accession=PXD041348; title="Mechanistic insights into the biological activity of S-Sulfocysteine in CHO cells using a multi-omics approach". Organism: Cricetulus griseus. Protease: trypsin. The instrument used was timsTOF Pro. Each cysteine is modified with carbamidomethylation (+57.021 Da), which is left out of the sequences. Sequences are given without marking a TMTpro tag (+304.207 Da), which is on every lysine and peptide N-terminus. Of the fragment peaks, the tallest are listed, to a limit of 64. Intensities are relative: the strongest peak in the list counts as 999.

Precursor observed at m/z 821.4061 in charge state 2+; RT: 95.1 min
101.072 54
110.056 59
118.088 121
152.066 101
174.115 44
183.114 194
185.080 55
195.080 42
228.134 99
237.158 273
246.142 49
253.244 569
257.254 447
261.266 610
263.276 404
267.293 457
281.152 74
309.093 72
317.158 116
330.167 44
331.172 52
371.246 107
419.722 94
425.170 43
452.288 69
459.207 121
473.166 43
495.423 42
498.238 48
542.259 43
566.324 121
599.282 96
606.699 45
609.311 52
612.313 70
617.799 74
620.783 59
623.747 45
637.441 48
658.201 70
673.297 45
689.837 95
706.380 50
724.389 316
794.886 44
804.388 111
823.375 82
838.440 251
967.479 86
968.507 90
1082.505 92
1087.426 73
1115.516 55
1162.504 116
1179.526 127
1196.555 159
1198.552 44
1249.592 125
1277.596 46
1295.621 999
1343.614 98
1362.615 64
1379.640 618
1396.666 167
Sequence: FNSANEDNVTQV
Chance of being right: 0.99
Molecular formula: C63[13C]7H109N17[15N]2O26
Calculated monoisotopic mass: 1640.7967 Da
Error: +0.6 ppm
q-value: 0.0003
Measured neutral mass: 1640.798 Da
Peptide ends: one end was not made by the enzyme
Stretches of unproven order: S3-A4
Interpreted peaks: Q immonium (101.072); y(1) (118.088); y(2)-H2O (228.134); y(2) (246.142); y(3)-NH3 (330.167); b(1) (452.288); internal NEDN (473.166); b(2) (566.324); b(4)-H2O (706.380); b(4) (724.389); y(7) (804.388); b(5) (838.440); b(6) (967.479); b(7) (1082.505); b(8)-NH3 (1179.526); b(8) (1196.555); b(9)-H2O (1277.596); b(9) (1295.621); b(10)-NH3 (1379.640); b(10) (1396.666)